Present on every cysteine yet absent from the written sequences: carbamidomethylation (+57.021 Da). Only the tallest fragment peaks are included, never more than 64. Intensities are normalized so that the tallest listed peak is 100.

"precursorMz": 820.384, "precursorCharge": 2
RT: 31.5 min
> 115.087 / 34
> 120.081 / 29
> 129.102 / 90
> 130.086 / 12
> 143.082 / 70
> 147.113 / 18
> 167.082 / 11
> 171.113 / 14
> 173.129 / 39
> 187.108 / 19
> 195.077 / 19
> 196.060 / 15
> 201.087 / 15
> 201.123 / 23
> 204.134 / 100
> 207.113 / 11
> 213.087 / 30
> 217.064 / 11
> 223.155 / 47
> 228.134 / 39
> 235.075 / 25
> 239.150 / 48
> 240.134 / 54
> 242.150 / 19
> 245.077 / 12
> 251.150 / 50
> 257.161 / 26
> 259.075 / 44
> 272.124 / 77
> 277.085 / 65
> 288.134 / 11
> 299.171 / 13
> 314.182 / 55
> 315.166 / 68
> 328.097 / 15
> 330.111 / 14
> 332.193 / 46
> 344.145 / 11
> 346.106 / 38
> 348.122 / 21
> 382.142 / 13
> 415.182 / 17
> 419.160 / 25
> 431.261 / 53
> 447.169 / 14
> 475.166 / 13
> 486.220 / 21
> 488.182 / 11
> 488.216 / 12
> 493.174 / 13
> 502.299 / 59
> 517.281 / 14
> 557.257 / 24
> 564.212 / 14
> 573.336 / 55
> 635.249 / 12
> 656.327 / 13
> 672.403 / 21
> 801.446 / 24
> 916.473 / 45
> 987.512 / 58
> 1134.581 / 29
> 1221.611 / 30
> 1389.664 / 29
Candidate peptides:
1. AAEM[+15.9949]SFADEVAAVQKG	99%
Molecular formula: C69H110N18O26S | Calculated monoisotopic mass: 1638.7559 Da | Share of listed intensity explained: 65% | Bond coverage: 13 of 15 | Protein match: Elongation factor Ts (tsf, B6EK56) | Protein positions: 267-282 | Neutral mass: 1638.753 Da | Order not fixed by the main ion series: K15-G16
Fragment matches: 204.134 -> y(2), 272.124 -> b(3), 143.082 -> b(2), 315.166 -> y(3)-NH3, 277.085 -> internal EM[+15.9949], 502.299 -> y(5), 987.512 -> y(10), 314.182 -> y(3)-H2O, 573.336 -> y(6), 431.261 -> y(4), 332.193 -> y(3), 916.473 -> y(9), 259.075 -> internal EM[+15.9949]-H2O, 228.134 -> internal VQ, 115.087 -> a(2), 1221.611 -> y(12), 120.081 -> immonium F, 1134.581 -> y(11), 257.161 -> internal QK, 235.075 -> internal M[+15.9949]S, 419.160 -> b(4), 801.446 -> y(8), 672.403 -> y(7), 348.122 -> internal AEM[+15.9949], 187.108 -> y(2)-NH3, 242.150 -> internal VAA, 415.182 -> internal ADEV, 201.087 -> internal AE, 330.111 -> internal AEM[+15.9949]-H2O, 171.113 -> internal VA, 382.142 -> internal M[+15.9949]SF, 299.171 -> internal AVQ, 635.249 -> b(6)-H2O, 245.077 -> internal DE, 344.145 -> internal DEV, 217.064 -> internal M[+15.9949]S-H2O, 488.182 -> b(5)-H2O

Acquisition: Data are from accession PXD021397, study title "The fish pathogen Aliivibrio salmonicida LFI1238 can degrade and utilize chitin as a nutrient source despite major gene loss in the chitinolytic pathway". Origin (species): Aliivibrio salmonicida LFI1238. Sample conditions: strain: LFI1238; medium: minimal medium with 1% beta-chitin as sole carbon source; time: mid-exponential phase. The peptides result from digestion with trypsin. Fragment spectra were generated by HCD and measured on Q Exactive.